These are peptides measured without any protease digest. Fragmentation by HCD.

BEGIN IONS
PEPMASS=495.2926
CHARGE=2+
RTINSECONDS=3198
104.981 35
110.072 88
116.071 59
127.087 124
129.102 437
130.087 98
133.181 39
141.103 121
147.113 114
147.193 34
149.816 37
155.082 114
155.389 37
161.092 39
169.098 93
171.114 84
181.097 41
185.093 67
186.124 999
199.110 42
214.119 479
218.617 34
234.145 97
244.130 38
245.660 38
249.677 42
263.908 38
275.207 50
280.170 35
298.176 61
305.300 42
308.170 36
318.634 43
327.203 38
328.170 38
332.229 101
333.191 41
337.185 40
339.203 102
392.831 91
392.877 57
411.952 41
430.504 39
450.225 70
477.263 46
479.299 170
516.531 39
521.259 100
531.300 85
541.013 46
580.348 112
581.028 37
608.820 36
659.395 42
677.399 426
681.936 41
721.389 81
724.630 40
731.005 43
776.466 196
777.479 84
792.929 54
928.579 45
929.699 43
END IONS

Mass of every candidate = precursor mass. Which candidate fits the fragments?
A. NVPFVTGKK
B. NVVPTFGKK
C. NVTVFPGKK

NVVPTFGKK, candidate B. Match counts for b and y ions: 5 for A, 9 for B and 5 for C.

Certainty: confident
Matched peaks: 147.113 (y1+) | 275.207 (y2+) | 332.229 (y3+) | 479.299 (y4+) | 580.348 (y5+) | 677.399 (y6+) | 339.203 (y6++) | 776.466 (y7+) | 214.119 (b2+) | 129.102 (y1-H2O+) | 130.087 (y1-NH3+) | 659.395 (y6-H2O+) | 186.124 (a2+) | 171.114 (int PT-CO) | 181.097 (int PT-H2O) | 199.110 (int PT) | 298.176 (int VPT) | 333.191 (int FGK)